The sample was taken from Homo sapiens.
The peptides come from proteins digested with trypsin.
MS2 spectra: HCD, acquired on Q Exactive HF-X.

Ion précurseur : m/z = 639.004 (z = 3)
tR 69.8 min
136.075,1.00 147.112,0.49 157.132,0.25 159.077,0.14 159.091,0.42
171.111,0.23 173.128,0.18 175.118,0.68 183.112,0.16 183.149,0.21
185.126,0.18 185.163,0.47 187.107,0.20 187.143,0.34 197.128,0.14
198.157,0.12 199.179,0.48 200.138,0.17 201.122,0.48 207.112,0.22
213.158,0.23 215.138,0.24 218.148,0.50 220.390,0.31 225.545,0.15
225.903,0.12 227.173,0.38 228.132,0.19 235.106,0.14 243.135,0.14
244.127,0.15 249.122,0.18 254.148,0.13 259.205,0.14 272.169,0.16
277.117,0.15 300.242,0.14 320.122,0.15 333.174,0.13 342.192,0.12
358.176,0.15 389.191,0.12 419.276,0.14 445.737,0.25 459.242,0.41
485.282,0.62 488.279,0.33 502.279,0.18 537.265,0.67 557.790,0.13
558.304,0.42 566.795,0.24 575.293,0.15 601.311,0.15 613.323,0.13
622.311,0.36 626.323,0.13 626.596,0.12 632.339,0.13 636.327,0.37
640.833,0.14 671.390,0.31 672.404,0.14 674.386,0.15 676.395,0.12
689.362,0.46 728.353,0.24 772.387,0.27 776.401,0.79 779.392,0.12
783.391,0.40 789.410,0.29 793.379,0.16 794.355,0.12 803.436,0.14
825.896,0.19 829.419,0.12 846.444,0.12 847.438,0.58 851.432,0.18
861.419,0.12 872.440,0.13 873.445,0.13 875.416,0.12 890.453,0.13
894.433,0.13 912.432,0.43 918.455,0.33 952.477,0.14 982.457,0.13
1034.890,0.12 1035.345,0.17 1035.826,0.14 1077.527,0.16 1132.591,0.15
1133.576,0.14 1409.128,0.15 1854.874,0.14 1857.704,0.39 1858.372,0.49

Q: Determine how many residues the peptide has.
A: A total of 16 residues.

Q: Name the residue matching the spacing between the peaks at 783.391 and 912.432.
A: Peak-to-peak difference 129.041; matches glutamate (E), residue mass 129.043.

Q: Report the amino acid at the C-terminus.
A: Lysine [K].

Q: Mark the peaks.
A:
147.112 → y1 +K
218.148 → y2 +A
333.174 → y3 +D
537.265 → y5 +GF
636.327 → y6 +V
783.391 → y7 +F
912.432 → y8 +E
674.386 → b5
789.410 → b6 +D
890.453 → b7 +T
445.737 → b7(2+)
502.279 → b8(2+) +L
1132.591 → b9 +E
566.795 → b9(2+)
200.138 → y2-18
201.122 → y2-17
894.433 → y8-18
772.387 → b6-17
872.440 → b7-18
873.445 → b7-17
557.790 → b9-18(2+)
320.122 → int GFD

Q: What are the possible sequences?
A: KLRFEDTLEFVGFDAK
Match confidence: almost certain, 99%
Other contenders: nothing close

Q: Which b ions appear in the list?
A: b5, b6, b7, b8 and b9.